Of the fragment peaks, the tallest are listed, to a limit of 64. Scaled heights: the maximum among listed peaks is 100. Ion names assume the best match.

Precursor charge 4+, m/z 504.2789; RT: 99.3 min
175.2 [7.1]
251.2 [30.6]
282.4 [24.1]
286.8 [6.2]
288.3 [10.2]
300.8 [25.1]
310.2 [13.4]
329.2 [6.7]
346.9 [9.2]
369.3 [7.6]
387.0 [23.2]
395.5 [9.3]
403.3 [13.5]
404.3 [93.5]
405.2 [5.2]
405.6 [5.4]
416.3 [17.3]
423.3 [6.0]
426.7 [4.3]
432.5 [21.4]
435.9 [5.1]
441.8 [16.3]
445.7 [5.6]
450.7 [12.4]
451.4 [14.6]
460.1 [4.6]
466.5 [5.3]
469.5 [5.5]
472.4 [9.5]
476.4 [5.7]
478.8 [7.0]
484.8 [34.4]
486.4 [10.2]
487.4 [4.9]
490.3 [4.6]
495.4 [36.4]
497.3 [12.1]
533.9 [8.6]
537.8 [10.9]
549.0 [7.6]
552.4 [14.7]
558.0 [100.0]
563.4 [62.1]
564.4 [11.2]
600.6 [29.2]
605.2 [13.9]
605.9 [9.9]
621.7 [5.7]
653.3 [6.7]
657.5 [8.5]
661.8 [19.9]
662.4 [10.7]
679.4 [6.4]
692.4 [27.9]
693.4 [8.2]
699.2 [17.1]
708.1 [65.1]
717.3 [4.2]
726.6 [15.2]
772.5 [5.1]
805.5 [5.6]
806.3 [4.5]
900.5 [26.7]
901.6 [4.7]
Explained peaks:
- 175.2: y_1 +R
- 288.3: y_2 +I
- 416.3: y_3 +Q
- 563.4: y_4 +F
- 282.4: y_4++
- 692.4: y_5 +E
- 346.9: y_5++
- 805.5: y_6 +I
- 403.3: y_6++
- 558.0: y_9++ +PPD
- 679.4: y_11++ +DQ
- 708.1: y_12++ +G
- 404.3: b_1 +(tmtpro)-V
- 251.2: b_2++ +P
- 600.6: b_3 +V
- 657.5: b_4 +G
- 772.5: b_5 +D
- 900.5: b_6 +Q
- 661.8: b_10++
- 726.6: b_11++ +E
- 490.3: b_7-H2O++
- 405.2: b_1 isotope
- 564.4: y_4 isotope
- 693.4: y_5 isotope
- 901.6: b_6 isotope
Leading candidate: (tmtpro)-VPVGDQPPDIEFQIR (99%)
PTMs: a TMTpro tag on the N-terminus | Formula: C85[13C]7H145N21[15N]2O27 | Theoretical neutral mass: 2013.0856 Da | Mass error: +0.5 ppm | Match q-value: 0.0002 | Species: Mus musculus | Neutral mass: 2013.086 Da | Residues whose order the peaks leave open: P7-D9

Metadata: Sampled organism(s): Mus musculus. Conditions of this sample: material: retina; mixed conditions: nine mouse strains at 4, 12 and 18 months, both sexes, plus pooled carrier channel. The protease used was trypsin. These are CID spectra acquired on Orbitrap Eclipse. Expect fragment mass errors of up to 0.5 m/z.